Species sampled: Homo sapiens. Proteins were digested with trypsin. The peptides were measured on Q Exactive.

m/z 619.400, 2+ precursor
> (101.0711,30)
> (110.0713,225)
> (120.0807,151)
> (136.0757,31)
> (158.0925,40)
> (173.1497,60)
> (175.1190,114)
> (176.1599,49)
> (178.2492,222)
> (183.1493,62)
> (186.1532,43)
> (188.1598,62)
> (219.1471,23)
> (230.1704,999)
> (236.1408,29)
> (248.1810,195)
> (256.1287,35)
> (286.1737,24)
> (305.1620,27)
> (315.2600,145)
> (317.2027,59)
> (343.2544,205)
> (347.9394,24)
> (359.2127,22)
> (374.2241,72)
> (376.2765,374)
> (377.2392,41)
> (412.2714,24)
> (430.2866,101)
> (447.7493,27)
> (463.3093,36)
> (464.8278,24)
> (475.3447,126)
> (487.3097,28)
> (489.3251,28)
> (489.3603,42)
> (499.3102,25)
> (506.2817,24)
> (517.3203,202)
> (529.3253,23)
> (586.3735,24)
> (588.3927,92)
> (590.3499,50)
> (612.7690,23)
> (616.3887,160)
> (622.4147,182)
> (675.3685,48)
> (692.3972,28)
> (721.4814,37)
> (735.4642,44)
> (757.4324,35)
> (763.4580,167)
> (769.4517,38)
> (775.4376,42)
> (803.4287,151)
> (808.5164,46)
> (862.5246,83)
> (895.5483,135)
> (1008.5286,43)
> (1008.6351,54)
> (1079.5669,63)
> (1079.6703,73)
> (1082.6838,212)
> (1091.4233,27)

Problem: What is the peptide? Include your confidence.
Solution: {"(+229.16)-LSSVFVK(+229.16)": "firm"}

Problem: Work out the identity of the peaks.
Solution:
120.0807,immonium F
230.1704,tag ion
315.2600,a1
343.2544,b1
376.2765,y1
430.2866,b2
475.3447,y2
489.3251,a3
499.3102,b3-H2O
517.3203,b3
588.3927,a4
616.3887,b4
622.4147,y3
721.4814,y4
735.4642,a5
763.4580,b5
808.5164,y5
862.5246,b6
895.5483,y6

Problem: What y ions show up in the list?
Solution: y1, y2, y3, y4, y5 and y6.